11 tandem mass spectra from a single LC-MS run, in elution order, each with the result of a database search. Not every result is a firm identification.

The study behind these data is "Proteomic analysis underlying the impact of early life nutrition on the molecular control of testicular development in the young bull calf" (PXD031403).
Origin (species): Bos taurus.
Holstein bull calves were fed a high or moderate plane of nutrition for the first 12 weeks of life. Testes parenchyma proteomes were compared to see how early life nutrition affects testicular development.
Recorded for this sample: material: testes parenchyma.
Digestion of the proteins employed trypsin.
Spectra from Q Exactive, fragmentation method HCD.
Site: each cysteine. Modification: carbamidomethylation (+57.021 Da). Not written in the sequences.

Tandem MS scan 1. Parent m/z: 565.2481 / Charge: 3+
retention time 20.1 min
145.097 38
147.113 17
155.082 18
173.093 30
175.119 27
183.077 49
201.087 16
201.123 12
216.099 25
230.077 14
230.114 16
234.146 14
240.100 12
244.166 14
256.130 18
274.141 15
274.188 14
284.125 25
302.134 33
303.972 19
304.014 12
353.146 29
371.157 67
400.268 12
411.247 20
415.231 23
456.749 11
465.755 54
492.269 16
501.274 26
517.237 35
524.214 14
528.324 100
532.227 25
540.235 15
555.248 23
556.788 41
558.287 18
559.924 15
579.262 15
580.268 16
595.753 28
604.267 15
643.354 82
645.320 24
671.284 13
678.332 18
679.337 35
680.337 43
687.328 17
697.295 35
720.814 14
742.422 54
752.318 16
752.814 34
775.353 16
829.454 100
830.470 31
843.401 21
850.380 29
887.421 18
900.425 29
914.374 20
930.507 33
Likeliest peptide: ATQGEQDNYEM[+15.9949]HVR [very strong, 99%]
Bonds covered: 9 of 13
Neutral mass: 1692.722 Da
Annotation:
145.097 38 = a2
147.113 17 = ?
155.082 18 = b2-H2O
173.093 30 = b2
175.119 27 = y1
183.077 49 = ?
201.087 16 = ?
201.123 12 = ?
216.099 25 = ?
230.077 14 = ?
230.114 16 = ?
234.146 14 = ?
240.100 12 = ?
244.166 14 = ?
256.130 18 = ?
274.141 15 = ?
274.188 14 = y2
284.125 25 = b3-NH3
302.134 33 = ?
303.972 19 = ?
304.014 12 = ?
353.146 29 = ?
371.157 67 = ?
400.268 12 = ?
411.247 20 = y3
415.231 23 = ?
456.749 11 = ?
465.755 54 = ?
492.269 16 = ?
501.274 26 = ?
517.237 35 = ?
524.214 14 = ?
528.324 100 = ?
532.227 25 = ?
540.235 15 = y8^2+
555.248 23 = ?
556.788 41 = ?
558.287 18 = y4
559.924 15 = ?
579.262 15 = ?
580.268 16 = ?
595.753 28 = y9-NH3^2+
604.267 15 = y9^2+
643.354 82 = ?
645.320 24 = ?
671.284 13 = ?
678.332 18 = ?
679.337 35 = ?
680.337 43 = ?
687.328 17 = y5
697.295 35 = y11^2+
720.814 14 = ?
742.422 54 = ?
752.318 16 = y12-H2O^2+
752.814 34 = y12-NH3^2+
775.353 16 = ?
829.454 100 = ?
830.470 31 = ?
843.401 21 = ?
850.380 29 = ?
887.421 18 = ?
900.425 29 = ?
914.374 20 = ?
930.507 33 = ?

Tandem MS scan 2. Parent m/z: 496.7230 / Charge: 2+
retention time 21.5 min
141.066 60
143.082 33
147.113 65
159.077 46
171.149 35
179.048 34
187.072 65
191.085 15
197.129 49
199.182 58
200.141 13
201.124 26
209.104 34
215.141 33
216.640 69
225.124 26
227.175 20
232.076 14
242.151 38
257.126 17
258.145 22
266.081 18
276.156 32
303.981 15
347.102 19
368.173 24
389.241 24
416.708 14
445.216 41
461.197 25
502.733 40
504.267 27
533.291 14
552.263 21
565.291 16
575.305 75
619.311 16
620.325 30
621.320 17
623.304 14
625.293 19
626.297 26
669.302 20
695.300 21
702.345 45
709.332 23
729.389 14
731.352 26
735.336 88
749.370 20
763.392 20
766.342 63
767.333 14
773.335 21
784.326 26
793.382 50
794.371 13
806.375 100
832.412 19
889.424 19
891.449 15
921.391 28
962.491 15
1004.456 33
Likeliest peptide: ADACADLEK [very strong, 99%]
Bonds covered: 8 of 8
Neutral mass: 991.431 Da
Annotation:
141.066 60 = ?
143.082 33 = ?
147.113 65 = y1
159.077 46 = a2
171.149 35 = ?
179.048 34 = ?
187.072 65 = b2
191.085 15 = ?
197.129 49 = ?
199.182 58 = ?
200.141 13 = ?
201.124 26 = ?
209.104 34 = ?
215.141 33 = ?
216.640 69 = ?
225.124 26 = ?
227.175 20 = ?
232.076 14 = ?
242.151 38 = ?
257.126 17 = ?
258.145 22 = y2-H2O
266.081 18 = ?
276.156 32 = y2
303.981 15 = ?
347.102 19 = int. DAC
368.173 24 = y6^2+
389.241 24 = y3
416.708 14 = ?
445.216 41 = ?
461.197 25 = ?
502.733 40 = ?
504.267 27 = y4
533.291 14 = ?
552.263 21 = ?
565.291 16 = ?
575.305 75 = y5
619.311 16 = ?
620.325 30 = ?
621.320 17 = ?
623.304 14 = ?
625.293 19 = ?
626.297 26 = ?
669.302 20 = ?
695.300 21 = ?
702.345 45 = ?
709.332 23 = ?
729.389 14 = ?
731.352 26 = ?
735.336 88 = y6
749.370 20 = ?
763.392 20 = ?
766.342 63 = ?
767.333 14 = ?
773.335 21 = ?
784.326 26 = ?
793.382 50 = ?
794.371 13 = ?
806.375 100 = y7
832.412 19 = ?
889.424 19 = ?
891.449 15 = ?
921.391 28 = y8
962.491 15 = ?
1004.456 33 = ?
Probably mixed in: LQAAVDGPSDKKEE, charge 3, m/z 496.25; its peaks: 242.151 (b2) | 533.291 (y4) | 832.412 (y7) | 889.424 (y8) | 1004.456 (y9)

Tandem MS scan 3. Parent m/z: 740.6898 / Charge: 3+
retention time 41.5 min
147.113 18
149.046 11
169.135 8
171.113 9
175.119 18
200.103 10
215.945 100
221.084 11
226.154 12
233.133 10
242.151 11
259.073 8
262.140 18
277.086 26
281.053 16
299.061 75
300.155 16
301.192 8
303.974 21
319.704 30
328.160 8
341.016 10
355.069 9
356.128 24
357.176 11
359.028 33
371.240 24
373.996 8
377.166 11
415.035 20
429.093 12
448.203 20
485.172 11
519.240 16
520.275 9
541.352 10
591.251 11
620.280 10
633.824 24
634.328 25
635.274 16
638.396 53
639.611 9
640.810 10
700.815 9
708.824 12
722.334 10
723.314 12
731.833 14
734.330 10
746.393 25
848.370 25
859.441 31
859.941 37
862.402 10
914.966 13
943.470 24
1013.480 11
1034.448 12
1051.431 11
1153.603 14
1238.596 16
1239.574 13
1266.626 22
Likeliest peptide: EPM[+15.9949]EPEPKPEGSEEPAVPVR [strong, 90%]
Bonds covered: 7 of 19
Neutral mass: 2219.048 Da
Annotation:
147.113 18 = ?
149.046 11 = ?
169.135 8 = ?
171.113 9 = ?
175.119 18 = y1
200.103 10 = ?
215.945 100 = ?
221.084 11 = ?
226.154 12 = ?
233.133 10 = ?
242.151 11 = ?
259.073 8 = ?
262.140 18 = ?
277.086 26 = ?
281.053 16 = ?
299.061 75 = ?
300.155 16 = ?
301.192 8 = ?
303.974 21 = ?
319.704 30 = y6^2+
328.160 8 = ?
341.016 10 = ?
355.069 9 = ?
356.128 24 = b3-H2O
357.176 11 = ?
359.028 33 = ?
371.240 24 = y3
373.996 8 = ?
377.166 11 = ?
415.035 20 = ?
429.093 12 = ?
448.203 20 = ?
485.172 11 = b4-H2O
519.240 16 = ?
520.275 9 = ?
541.352 10 = y5
591.251 11 = ?
620.280 10 = ?
633.824 24 = y12^2+
634.328 25 = y12^2+ iso1
635.274 16 = ?
638.396 53 = y6
639.611 9 = ?
640.810 10 = ?
700.815 9 = ?
708.824 12 = ?
722.334 10 = ?
723.314 12 = ?
731.833 14 = ?
734.330 10 = ?
746.393 25 = y14^2+
848.370 25 = ?
859.441 31 = y16^2+
859.941 37 = y16^2+ iso1
862.402 10 = ?
914.966 13 = y17-H2O^2+
943.470 24 = ?
1013.480 11 = ?
1034.448 12 = b9-NH3
1051.431 11 = ?
1153.603 14 = ?
1238.596 16 = ?
1239.574 13 = ?
1266.626 22 = y12

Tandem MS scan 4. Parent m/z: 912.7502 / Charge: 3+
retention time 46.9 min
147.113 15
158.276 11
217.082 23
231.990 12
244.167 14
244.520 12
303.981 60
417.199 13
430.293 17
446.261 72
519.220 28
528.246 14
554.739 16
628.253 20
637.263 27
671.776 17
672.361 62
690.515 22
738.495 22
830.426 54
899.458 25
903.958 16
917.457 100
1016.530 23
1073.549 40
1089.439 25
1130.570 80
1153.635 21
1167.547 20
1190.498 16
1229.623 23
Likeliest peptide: TDLSQGDDAADTTSEVGGVSGTPEPTTK [strong, 90%]
Bonds covered: 11 of 27
Neutral mass: 2735.229 Da
Annotation:
147.113 15 = y1
158.276 11 = ?
217.082 23 = b2
231.990 12 = ?
244.167 14 = ?
244.520 12 = ?
303.981 60 = ?
417.199 13 = b4
430.293 17 = ?
446.261 72 = y4
519.220 28 = ?
528.246 14 = ?
554.739 16 = ?
628.253 20 = ?
637.263 27 = ?
671.776 17 = ?
672.361 62 = y6
690.515 22 = ?
738.495 22 = ?
830.426 54 = y8
899.458 25 = y9-H2O
903.958 16 = ?
917.457 100 = y9
1016.530 23 = y10
1073.549 40 = y11
1089.439 25 = b11
1130.570 80 = y12
1153.635 21 = ?
1167.547 20 = ?
1190.498 16 = ?
1229.623 23 = ?

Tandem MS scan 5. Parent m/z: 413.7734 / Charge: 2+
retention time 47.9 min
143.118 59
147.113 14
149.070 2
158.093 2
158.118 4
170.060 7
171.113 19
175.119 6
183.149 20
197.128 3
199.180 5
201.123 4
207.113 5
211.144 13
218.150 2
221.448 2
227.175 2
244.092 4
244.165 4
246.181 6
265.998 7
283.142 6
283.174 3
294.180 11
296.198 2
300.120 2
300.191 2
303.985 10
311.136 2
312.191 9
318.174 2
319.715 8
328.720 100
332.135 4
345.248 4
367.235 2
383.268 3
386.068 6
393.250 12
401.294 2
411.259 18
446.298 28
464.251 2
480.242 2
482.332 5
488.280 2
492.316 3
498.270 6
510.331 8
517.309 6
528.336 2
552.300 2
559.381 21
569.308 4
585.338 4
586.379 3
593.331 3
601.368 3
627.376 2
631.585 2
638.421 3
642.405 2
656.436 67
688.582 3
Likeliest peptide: AVPLTVVK [very strong, 99%]
Bonds covered: 6 of 7
Neutral mass: 825.532 Da
Annotation:
143.118 59 = a2
147.113 14 = y1
149.070 2 = ?
158.093 2 = ?
158.118 4 = ?
170.060 7 = ?
171.113 19 = b2
175.119 6 = ?
183.149 20 = int. PL-CO
197.128 3 = int. VP
199.180 5 = ?
201.123 4 = int. TV
207.113 5 = ?
211.144 13 = int. PL
218.150 2 = ?
221.448 2 = ?
227.175 2 = ?
244.092 4 = ?
244.165 4 = ?
246.181 6 = y2
265.998 7 = ?
283.142 6 = ?
283.174 3 = ?
294.180 11 = int. PLT-H2O
296.198 2 = ?
300.120 2 = ?
300.191 2 = int. TVV
303.985 10 = ?
311.136 2 = ?
312.191 9 = int. PLT
318.174 2 = ?
319.715 8 = y6-H2O^2+
328.720 100 = y6^2+
332.135 4 = ?
345.248 4 = y3
367.235 2 = ?
383.268 3 = ?
386.068 6 = ?
393.250 12 = ?
401.294 2 = ?
411.259 18 = int. VPLT
446.298 28 = y4
464.251 2 = ?
480.242 2 = ?
482.332 5 = ?
488.280 2 = ?
492.316 3 = ?
498.270 6 = ?
510.331 8 = int. PLTVV
517.309 6 = ?
528.336 2 = ?
552.300 2 = ?
559.381 21 = y5
569.308 4 = ?
585.338 4 = ?
586.379 3 = ?
593.331 3 = ?
601.368 3 = ?
627.376 2 = ?
631.585 2 = ?
638.421 3 = y6-H2O
642.405 2 = ?
656.436 67 = y6
688.582 3 = ?

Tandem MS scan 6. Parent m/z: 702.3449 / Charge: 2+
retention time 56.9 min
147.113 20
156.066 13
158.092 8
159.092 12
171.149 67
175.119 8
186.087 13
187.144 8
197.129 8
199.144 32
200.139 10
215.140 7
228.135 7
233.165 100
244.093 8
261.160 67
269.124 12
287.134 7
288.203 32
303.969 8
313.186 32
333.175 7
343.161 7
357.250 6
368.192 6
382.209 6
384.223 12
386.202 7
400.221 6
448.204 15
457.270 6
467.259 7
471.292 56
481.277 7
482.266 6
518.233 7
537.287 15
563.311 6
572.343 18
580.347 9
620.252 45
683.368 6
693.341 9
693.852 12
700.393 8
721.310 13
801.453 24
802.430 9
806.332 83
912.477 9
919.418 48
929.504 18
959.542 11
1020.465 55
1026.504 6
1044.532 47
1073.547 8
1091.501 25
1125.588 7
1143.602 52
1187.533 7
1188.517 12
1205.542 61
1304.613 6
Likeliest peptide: VVNATLWGDDADK [very strong, 99%]
Bonds covered: 10 of 12
Neutral mass: 1402.675 Da
Annotation:
147.113 20 = y1
156.066 13 = ?
158.092 8 = int. NA-CO
159.092 12 = imm(W)
171.149 67 = a2
175.119 8 = ?
186.087 13 = int. NA
187.144 8 = int. TL-CO
197.129 8 = int. TL-H2O
199.144 32 = b2
200.139 10 = ?
215.140 7 = int. TL
228.135 7 = ?
233.165 100 = ?
244.093 8 = ?
261.160 67 = ?
269.124 12 = int. NAT-H2O
287.134 7 = int. NAT
288.203 32 = ?
303.969 8 = ?
313.186 32 = b3
333.175 7 = y3
343.161 7 = ?
357.250 6 = ?
368.192 6 = ?
382.209 6 = ?
384.223 12 = b4
386.202 7 = int. VNAT
400.221 6 = int. NATL
448.204 15 = y4
457.270 6 = ?
467.259 7 = b5-H2O
471.292 56 = ?
481.277 7 = ?
482.266 6 = ?
518.233 7 = ?
537.287 15 = ?
563.311 6 = ?
572.343 18 = ?
580.347 9 = b6-H2O
620.252 45 = y6
683.368 6 = ?
693.341 9 = parent-H2O^2+
693.852 12 = ?
700.393 8 = ?
721.310 13 = ?
801.453 24 = ?
802.430 9 = ?
806.332 83 = y7
912.477 9 = ?
919.418 48 = y8
929.504 18 = ?
959.542 11 = ?
1020.465 55 = y9
1026.504 6 = ?
1044.532 47 = ?
1073.547 8 = ?
1091.501 25 = y10
1125.588 7 = ?
1143.602 52 = ?
1187.533 7 = y11-H2O
1188.517 12 = y11-NH3
1205.542 61 = y11
1304.613 6 = y12
Probably mixed in: FIVDQTQTPNLK, charge 2, m/z 702.38; its peaks: 261.160 (b2) | 471.292 (y4) | 572.343 (y5) | 929.504 (y8) | 1044.532 (y9) | 1143.602 (y10)

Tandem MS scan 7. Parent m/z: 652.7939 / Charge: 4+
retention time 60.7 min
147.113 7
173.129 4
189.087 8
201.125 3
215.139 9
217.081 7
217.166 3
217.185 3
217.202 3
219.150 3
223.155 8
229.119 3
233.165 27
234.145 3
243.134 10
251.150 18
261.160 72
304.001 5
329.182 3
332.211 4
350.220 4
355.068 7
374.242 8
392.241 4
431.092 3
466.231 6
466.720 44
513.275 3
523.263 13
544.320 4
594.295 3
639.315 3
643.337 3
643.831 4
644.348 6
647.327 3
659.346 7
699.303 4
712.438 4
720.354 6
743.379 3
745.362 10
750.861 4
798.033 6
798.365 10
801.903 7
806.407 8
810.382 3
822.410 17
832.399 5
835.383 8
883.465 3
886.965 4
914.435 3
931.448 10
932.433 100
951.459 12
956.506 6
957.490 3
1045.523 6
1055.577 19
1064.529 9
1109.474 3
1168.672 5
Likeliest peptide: SEM[+15.9949]EMAHLYSLCDAAHAQTEVAK [weak, 45%] / SEMEM[+15.9949]AHLYSLCDAAHAQTEVAK [weak, 45%]
Same sequence; the site is what is uncertain.
Neutral mass: 2607.146 Da
Annotation (first sequence):
147.113 7 = y1
173.129 4 = ?
189.087 8 = a2
201.125 3 = y2-NH3
215.139 9 = ?
217.081 7 = b2
217.166 3 = ?
217.185 3 = ?
217.202 3 = ?
219.150 3 = ?
223.155 8 = ?
229.119 3 = ?
233.165 27 = ?
234.145 3 = ?
243.134 10 = ?
251.150 18 = ?
261.160 72 = ?
304.001 5 = ?
329.182 3 = y6-H2O^2+
332.211 4 = ?
350.220 4 = ?
355.068 7 = ?
374.242 8 = ?
392.241 4 = ?
431.092 3 = ?
466.231 6 = ?
466.720 44 = ?
513.275 3 = y10^2+
523.263 13 = ?
544.320 4 = ?
594.295 3 = ?
639.315 3 = ?
643.337 3 = ?
643.831 4 = ?
644.348 6 = ?
647.327 3 = ?
659.346 7 = ?
699.303 4 = ?
712.438 4 = ?
720.354 6 = ?
743.379 3 = ?
745.362 10 = ?
750.861 4 = y14^2+
798.033 6 = y21^3+
798.365 10 = y21^3+ iso1
801.903 7 = ?
806.407 8 = ?
810.382 3 = ?
822.410 17 = ?
832.399 5 = y15^2+
835.383 8 = ?
883.465 3 = y8
886.965 4 = ?
914.435 3 = ?
931.448 10 = ?
932.433 100 = ?
951.459 12 = ?
956.506 6 = ?
957.490 3 = ?
1045.523 6 = ?
1055.577 19 = ?
1064.529 9 = ?
1109.474 3 = ?
1168.672 5 = ?
Probably mixed in: HLVDEPQNLIK, charge 2, m/z 653.36; its peaks: 251.150 (b2) | 350.220 (b3) | 712.438 (y6) | 956.506 (y8) | 1055.577 (y9)

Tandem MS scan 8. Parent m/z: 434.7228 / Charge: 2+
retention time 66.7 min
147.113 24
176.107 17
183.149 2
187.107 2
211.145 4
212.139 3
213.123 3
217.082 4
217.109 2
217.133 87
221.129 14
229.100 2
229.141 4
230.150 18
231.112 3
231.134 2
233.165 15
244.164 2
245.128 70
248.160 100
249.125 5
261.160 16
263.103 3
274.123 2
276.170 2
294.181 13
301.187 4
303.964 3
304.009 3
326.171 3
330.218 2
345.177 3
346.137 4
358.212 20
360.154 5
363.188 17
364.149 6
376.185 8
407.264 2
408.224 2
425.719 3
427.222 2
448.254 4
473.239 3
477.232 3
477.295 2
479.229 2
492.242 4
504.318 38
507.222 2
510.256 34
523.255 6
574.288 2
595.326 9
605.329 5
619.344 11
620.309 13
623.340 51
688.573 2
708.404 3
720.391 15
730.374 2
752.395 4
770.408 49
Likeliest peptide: CLFFGPK [strong, 90%]
Bonds covered: 6 of 6
Neutral mass: 867.431 Da
Annotation:
147.113 24 = y1
176.107 17 = ?
183.149 2 = ?
187.107 2 = ?
211.145 4 = ?
212.139 3 = ?
213.123 3 = ?
217.082 4 = ?
217.109 2 = ?
217.133 87 = ?
221.129 14 = ?
229.100 2 = ?
229.141 4 = ?
230.150 18 = ?
231.112 3 = ?
231.134 2 = ?
233.165 15 = ?
244.164 2 = y2
245.128 70 = ?
248.160 100 = ?
249.125 5 = ?
261.160 16 = ?
263.103 3 = ?
274.123 2 = b2
276.170 2 = ?
294.181 13 = ?
301.187 4 = y3
303.964 3 = ?
304.009 3 = ?
326.171 3 = ?
330.218 2 = ?
345.177 3 = ?
346.137 4 = ?
358.212 20 = ?
360.154 5 = ?
363.188 17 = ?
364.149 6 = ?
376.185 8 = ?
407.264 2 = ?
408.224 2 = ?
425.719 3 = parent-H2O^2+
427.222 2 = ?
448.254 4 = y4
473.239 3 = ?
477.232 3 = ?
477.295 2 = ?
479.229 2 = ?
492.242 4 = ?
504.318 38 = ?
507.222 2 = ?
510.256 34 = ?
523.255 6 = ?
574.288 2 = ?
595.326 9 = y5
605.329 5 = ?
619.344 11 = ?
620.309 13 = ?
623.340 51 = ?
688.573 2 = ?
708.404 3 = y6
720.391 15 = ?
730.374 2 = ?
752.395 4 = ?
770.408 49 = ?

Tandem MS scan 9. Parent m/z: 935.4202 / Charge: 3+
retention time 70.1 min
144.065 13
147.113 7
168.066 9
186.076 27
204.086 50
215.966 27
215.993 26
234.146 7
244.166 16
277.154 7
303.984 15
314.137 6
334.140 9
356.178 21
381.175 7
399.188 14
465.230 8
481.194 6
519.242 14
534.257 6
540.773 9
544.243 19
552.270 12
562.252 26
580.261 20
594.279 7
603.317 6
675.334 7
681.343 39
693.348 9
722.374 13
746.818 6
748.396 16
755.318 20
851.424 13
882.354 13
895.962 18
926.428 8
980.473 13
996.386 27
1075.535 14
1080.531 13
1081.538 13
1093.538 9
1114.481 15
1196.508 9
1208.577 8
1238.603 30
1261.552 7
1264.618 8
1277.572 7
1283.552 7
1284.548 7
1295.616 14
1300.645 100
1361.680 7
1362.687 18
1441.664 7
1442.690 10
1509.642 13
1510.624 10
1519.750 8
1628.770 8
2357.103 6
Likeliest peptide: VHSDLGIEELDSPESSLNGSEDMESK [very strong, 99%]
Bonds covered: 14 of 25
Neutral mass: 2803.239 Da
Annotation:
144.065 13 = ?
147.113 7 = y1
168.066 9 = ?
186.076 27 = ?
204.086 50 = ?
215.966 27 = ?
215.993 26 = ?
234.146 7 = y2
244.166 16 = ?
277.154 7 = ?
303.984 15 = ?
314.137 6 = int. SPE
334.140 9 = ?
356.178 21 = ?
381.175 7 = ?
399.188 14 = ?
465.230 8 = ?
481.194 6 = ?
519.242 14 = ?
534.257 6 = b5-H2O
540.773 9 = ?
544.243 19 = ?
552.270 12 = b5
562.252 26 = ?
580.261 20 = ?
594.279 7 = ?
603.317 6 = ?
675.334 7 = ?
681.343 39 = ?
693.348 9 = ?
722.374 13 = b7
746.818 6 = y14-NH3^2+
748.396 16 = ?
755.318 20 = y14^2+
851.424 13 = b8
882.354 13 = y8
895.962 18 = ?
926.428 8 = ?
980.473 13 = b9
996.386 27 = y9
1075.535 14 = b10-H2O
1080.531 13 = ?
1081.538 13 = ?
1093.538 9 = b10
1114.481 15 = ?
1196.508 9 = y11
1208.577 8 = b11
1238.603 30 = ?
1261.552 7 = ?
1264.618 8 = ?
1277.572 7 = ?
1283.552 7 = y12
1284.548 7 = y24^2+
1295.616 14 = b12
1300.645 100 = ?
1361.680 7 = ?
1362.687 18 = ?
1441.664 7 = ?
1442.690 10 = ?
1509.642 13 = y14
1510.624 10 = ?
1519.750 8 = ?
1628.770 8 = ?
2357.103 6 = ?

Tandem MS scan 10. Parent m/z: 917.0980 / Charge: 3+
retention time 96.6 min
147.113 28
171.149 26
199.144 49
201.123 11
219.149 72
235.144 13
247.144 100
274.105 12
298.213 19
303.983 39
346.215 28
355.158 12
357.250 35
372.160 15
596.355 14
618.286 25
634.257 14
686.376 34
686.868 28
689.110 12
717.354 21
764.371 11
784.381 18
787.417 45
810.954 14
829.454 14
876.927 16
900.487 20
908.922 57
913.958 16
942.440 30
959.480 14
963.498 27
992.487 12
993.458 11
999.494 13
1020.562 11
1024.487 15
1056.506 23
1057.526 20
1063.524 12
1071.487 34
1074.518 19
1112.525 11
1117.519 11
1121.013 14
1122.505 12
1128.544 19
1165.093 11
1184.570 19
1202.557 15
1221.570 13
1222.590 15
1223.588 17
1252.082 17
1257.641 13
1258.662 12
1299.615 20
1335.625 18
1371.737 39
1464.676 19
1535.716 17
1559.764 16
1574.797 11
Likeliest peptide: FVVYEEDM[+15.9949]FSDPNFLAHATYPIK [strong, 90%]
Bonds covered: 10 of 22
Neutral mass: 2748.272 Da
Annotation:
147.113 28 = y1
171.149 26 = ?
199.144 49 = ?
201.123 11 = ?
219.149 72 = a2
235.144 13 = ?
247.144 100 = b2
274.105 12 = ?
298.213 19 = ?
303.983 39 = ?
346.215 28 = b3
355.158 12 = ?
357.250 35 = y3
372.160 15 = ?
596.355 14 = ?
618.286 25 = ?
634.257 14 = ?
686.376 34 = y12^2+
686.868 28 = ?
689.110 12 = ?
717.354 21 = ?
764.371 11 = ?
784.381 18 = ?
787.417 45 = y14^2+
810.954 14 = ?
829.454 14 = y7
876.927 16 = ?
900.487 20 = y8
908.922 57 = ?
913.958 16 = ?
942.440 30 = ?
959.480 14 = ?
963.498 27 = ?
992.487 12 = ?
993.458 11 = ?
999.494 13 = ?
1020.562 11 = ?
1024.487 15 = y18-CH4SO^2+
1056.506 23 = y18^2+
1057.526 20 = ?
1063.524 12 = ?
1071.487 34 = ?
1074.518 19 = ?
1112.525 11 = ?
1117.519 11 = ?
1121.013 14 = y19^2+
1122.505 12 = ?
1128.544 19 = ?
1165.093 11 = ?
1184.570 19 = ?
1202.557 15 = y20^2+
1221.570 13 = ?
1222.590 15 = ?
1223.588 17 = ?
1252.082 17 = y21^2+
1257.641 13 = y11-NH3
1258.662 12 = ?
1299.615 20 = ?
1335.625 18 = ?
1371.737 39 = y12
1464.676 19 = ?
1535.716 17 = ?
1559.764 16 = ?
1574.797 11 = ?
Probably mixed in: VVVAENFDEIVNNENK, charge 2, m/z 916.96; its peaks: 199.144 (b2) | 298.213 (b3) | 618.286 (y5) | 717.354 (y6) | 959.480 (y8) | 1221.570 (y10) | 1335.625 (y11)

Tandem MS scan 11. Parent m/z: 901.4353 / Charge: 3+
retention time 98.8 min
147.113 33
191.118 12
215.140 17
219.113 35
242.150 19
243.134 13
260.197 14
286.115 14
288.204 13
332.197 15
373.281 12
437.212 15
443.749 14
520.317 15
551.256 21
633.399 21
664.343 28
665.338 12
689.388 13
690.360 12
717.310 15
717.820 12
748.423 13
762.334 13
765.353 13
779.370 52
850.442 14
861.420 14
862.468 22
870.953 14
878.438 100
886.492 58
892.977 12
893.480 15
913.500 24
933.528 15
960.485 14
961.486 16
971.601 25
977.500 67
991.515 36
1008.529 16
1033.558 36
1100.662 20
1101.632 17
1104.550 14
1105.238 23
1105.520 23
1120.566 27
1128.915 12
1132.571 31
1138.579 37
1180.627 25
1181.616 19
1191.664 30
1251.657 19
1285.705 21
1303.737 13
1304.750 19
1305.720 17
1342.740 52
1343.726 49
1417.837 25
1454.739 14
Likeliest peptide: ATIANMCPEYGATAAFFPVDEVSIK [strong, 90%]
Bonds covered: 7 of 24
Neutral mass: 2701.284 Da
Annotation:
147.113 33 = y1
191.118 12 = ?
215.140 17 = y4-NH3^2+
219.113 35 = ?
242.150 19 = ?
243.134 13 = ?
260.197 14 = y2
286.115 14 = ?
288.204 13 = ?
332.197 15 = ?
373.281 12 = ?
437.212 15 = ?
443.749 14 = y8^2+
520.317 15 = ?
551.256 21 = ?
633.399 21 = ?
664.343 28 = ?
665.338 12 = ?
689.388 13 = ?
690.360 12 = ?
717.310 15 = ?
717.820 12 = ?
748.423 13 = ?
762.334 13 = b7
765.353 13 = ?
779.370 52 = ?
850.442 14 = ?
861.420 14 = ?
862.468 22 = ?
870.953 14 = ?
878.438 100 = ?
886.492 58 = y8
892.977 12 = ?
893.480 15 = ?
913.500 24 = ?
933.528 15 = ?
960.485 14 = ?
961.486 16 = ?
971.601 25 = ?
977.500 67 = ?
991.515 36 = ?
1008.529 16 = ?
1033.558 36 = y9
1100.662 20 = ?
1101.632 17 = ?
1104.550 14 = ?
1105.238 23 = ?
1105.520 23 = ?
1120.566 27 = ?
1128.915 12 = ?
1132.571 31 = ?
1138.579 37 = ?
1180.627 25 = y10
1181.616 19 = ?
1191.664 30 = ?
1251.657 19 = y11
1285.705 21 = ?
1303.737 13 = ?
1304.750 19 = ?
1305.720 17 = ?
1342.740 52 = ?
1343.726 49 = ?
1417.837 25 = ?
1454.739 14 = ?